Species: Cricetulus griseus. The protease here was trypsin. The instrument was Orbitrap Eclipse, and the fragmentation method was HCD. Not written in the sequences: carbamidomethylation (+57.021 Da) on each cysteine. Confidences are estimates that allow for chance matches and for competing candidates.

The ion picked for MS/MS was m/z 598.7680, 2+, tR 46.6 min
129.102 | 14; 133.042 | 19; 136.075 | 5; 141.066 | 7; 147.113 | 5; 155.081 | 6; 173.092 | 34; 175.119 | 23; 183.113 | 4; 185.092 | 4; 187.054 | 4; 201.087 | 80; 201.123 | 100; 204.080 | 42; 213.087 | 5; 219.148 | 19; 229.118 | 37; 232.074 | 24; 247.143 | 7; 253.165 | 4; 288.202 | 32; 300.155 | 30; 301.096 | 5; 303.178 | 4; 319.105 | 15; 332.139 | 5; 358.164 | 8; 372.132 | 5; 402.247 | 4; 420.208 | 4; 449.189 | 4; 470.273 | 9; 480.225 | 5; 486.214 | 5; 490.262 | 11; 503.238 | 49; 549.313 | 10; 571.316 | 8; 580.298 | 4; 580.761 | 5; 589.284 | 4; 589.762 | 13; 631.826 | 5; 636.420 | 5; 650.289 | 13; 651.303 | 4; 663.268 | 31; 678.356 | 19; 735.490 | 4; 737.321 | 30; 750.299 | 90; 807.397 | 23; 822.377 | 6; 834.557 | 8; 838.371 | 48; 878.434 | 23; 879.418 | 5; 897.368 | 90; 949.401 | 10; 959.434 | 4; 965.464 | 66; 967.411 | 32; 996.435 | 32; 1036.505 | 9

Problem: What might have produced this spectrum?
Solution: CASAEEFVQR (99%)

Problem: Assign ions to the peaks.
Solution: a1 133.042, y1 175.119, a2 204.080, b2 232.074, b3-H2O 301.096, y2 303.178, b3 319.105, b4-H2O 372.132, y3 402.247, y4 549.313, precursor-H2O++ 589.762, y5 678.356, y6 807.397, y7 878.434, y8 965.464, y9 1036.505
Probably mixed in: AEVFSCPACR (2+, m/z 598.76): b2 201.087, b3 300.155, y4 503.238, y5 663.268, y6 750.299, y7 897.368, y8 996.435